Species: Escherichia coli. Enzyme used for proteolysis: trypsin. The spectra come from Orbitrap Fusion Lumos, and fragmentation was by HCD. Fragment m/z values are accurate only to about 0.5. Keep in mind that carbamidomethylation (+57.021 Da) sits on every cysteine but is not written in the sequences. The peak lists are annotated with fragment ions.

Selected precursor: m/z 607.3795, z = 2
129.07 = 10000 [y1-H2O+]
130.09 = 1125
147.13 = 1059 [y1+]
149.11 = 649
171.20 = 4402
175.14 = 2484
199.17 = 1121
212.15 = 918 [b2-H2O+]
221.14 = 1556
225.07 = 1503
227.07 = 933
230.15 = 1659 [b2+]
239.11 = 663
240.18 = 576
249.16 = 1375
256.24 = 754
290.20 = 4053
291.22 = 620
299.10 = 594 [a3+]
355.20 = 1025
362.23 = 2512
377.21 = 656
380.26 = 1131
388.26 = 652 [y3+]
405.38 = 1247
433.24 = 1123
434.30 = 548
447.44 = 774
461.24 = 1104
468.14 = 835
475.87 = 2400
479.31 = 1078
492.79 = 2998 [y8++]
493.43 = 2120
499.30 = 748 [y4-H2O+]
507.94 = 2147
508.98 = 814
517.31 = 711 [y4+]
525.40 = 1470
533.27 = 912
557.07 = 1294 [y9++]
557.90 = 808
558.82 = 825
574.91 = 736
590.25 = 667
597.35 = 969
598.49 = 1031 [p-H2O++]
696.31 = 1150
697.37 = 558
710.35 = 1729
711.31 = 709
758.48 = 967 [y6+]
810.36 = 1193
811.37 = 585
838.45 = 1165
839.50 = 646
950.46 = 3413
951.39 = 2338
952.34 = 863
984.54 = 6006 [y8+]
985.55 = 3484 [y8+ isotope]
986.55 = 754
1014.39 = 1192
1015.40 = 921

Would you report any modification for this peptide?
None to report.

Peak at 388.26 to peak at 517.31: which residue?
The difference is 129.05, which corresponds to glutamate (E), residue mass 129.04.

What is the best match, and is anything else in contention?
- TKPEKLELKK	0.99

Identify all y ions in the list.
y1, y3, y4, y6, y8 and y9.

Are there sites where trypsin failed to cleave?
Count: 2. Location: after K5 and K9.